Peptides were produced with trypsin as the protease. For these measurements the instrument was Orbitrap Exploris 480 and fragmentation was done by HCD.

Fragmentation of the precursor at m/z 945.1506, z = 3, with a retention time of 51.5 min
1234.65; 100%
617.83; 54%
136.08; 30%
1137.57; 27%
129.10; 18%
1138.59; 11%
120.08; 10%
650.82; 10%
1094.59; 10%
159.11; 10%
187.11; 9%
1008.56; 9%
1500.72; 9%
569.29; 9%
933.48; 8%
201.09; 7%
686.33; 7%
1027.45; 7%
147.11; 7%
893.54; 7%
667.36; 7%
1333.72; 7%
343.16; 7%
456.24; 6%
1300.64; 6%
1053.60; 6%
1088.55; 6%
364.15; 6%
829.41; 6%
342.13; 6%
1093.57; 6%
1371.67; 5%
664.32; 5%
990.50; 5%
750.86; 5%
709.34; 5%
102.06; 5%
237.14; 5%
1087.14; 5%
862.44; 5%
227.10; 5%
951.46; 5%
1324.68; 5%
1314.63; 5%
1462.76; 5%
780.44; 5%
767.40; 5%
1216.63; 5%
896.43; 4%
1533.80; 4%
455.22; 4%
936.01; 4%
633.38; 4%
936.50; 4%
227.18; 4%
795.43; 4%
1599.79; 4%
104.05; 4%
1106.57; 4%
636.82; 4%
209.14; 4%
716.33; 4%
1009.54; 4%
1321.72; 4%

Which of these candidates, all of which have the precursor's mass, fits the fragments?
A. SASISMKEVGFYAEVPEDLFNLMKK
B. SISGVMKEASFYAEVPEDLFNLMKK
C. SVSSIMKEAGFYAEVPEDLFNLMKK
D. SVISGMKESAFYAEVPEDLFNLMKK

SVSSIMKEAGFYAEVPEDLFNLMKK, labeled C. b and y ions with a match: 23 for A, 22 for B, 25 for C and 23 for D.

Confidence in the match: very strong
Peak identities:
y1: 147.11
y5: 633.38
y6: 780.44
y7: 893.54
y8: 1008.56
y10: 1234.65
y10 2+: 617.83
y11: 1333.72
y11 2+: 667.36
y12: 1462.76
y13: 1533.80
y13 2+: 767.40
b2: 187.11
b8: 862.44
b9: 933.48
b10: 990.50
b11: 1137.57
b11 2+: 569.29
b12: 1300.64
b12 2+: 650.82
b13: 1371.67
b13 2+: 686.33
b14: 1500.72
b14 2+: 750.86
b15: 1599.79
y1-H2O: 129.10
y10-H2O: 1216.63
y19-NH3 2+: 1106.57
b4-H2O: 343.16
b5-H2O: 456.24
a2: 159.11
int. EA: 201.09
int. PE: 227.10
int. PED: 342.13
int. YAE: 364.15
int. EVPE: 455.22
int. PEDLFN: 716.33
Imm-E: 102.06
Imm-M: 104.05
Imm-F: 120.08
Imm-Y: 136.08